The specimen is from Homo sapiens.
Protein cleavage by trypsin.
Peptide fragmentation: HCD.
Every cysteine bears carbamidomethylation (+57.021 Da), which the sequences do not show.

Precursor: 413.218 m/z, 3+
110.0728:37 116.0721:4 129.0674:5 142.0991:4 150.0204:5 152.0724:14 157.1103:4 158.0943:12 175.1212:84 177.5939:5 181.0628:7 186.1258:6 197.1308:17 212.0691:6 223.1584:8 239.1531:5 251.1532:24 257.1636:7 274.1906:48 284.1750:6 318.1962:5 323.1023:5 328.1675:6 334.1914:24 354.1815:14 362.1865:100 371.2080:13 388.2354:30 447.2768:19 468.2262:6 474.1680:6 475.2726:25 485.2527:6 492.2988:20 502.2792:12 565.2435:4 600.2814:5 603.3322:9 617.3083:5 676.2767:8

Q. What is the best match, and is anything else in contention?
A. ELHLQDNNVR (confidence 99%)

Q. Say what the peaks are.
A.
  110.0728 imm. H
  157.1103 y1-H2O
  158.0943 y1-NH3
  175.1212 y1
  223.1584 internal-LH-CO
  251.1532 internal-LH
  257.1636 y2-NH3
  274.1906 y2
  328.1675 internal-NNV
  362.1865 b3-H2O
  371.2080 y3-NH3
  388.2354 y3
  475.2726 b4-H2O
  485.2527 y4-NH3
  492.2988 internal-LHLQ
  502.2792 y4
  600.2814 y5-NH3
  603.3322 b5-H2O
  617.3083 y5

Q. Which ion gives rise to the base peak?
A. m/z 362.1865: b3-H2O, the first 3 residues (ELH), charge 1+ after loss of water.

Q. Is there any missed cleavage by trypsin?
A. Zero.

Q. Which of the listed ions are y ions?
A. y1, y2, y3, y4 and y5.